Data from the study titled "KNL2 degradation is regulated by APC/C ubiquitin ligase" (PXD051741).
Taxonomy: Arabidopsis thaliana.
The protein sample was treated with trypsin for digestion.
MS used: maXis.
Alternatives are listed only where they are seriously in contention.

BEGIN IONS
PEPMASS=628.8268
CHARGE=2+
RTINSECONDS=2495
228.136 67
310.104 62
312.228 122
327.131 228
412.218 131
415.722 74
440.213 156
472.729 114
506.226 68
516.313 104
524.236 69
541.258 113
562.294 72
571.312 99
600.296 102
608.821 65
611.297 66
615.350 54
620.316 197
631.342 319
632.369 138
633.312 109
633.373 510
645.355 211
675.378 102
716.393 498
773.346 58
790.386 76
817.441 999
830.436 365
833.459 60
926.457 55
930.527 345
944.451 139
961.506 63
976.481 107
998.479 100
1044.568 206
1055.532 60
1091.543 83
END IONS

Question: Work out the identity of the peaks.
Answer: y4 516.313; y5 +E 645.355; y6 +A 716.393; y7 +T 817.441; y8 +L 930.527; y9 +N 1044.568; y10 2+ +P 571.312; b3 +DPN 327.131; b4 +L 440.213; b5 +T 541.258; b3-NH3 310.104; b5-NH3 524.236; a4 412.218; parent-NH3 2+ 620.316; NL internal 228.136

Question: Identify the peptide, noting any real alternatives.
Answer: DPNLTAEEIVR [0.99]

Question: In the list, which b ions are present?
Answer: b3, b4 and b5.

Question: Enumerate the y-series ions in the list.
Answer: y4, y5, y6, y7, y8, y9 and y10.

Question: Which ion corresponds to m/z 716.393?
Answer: The signal at m/z 716.393 corresponds to y6, namely the last 6 residues (AEEIVR), charge 1+.

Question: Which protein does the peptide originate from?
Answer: DUF7081 domain-containing protein (At3g22520, A0A5S9XF08), residues 439 to 449 (shared; other genes: 3).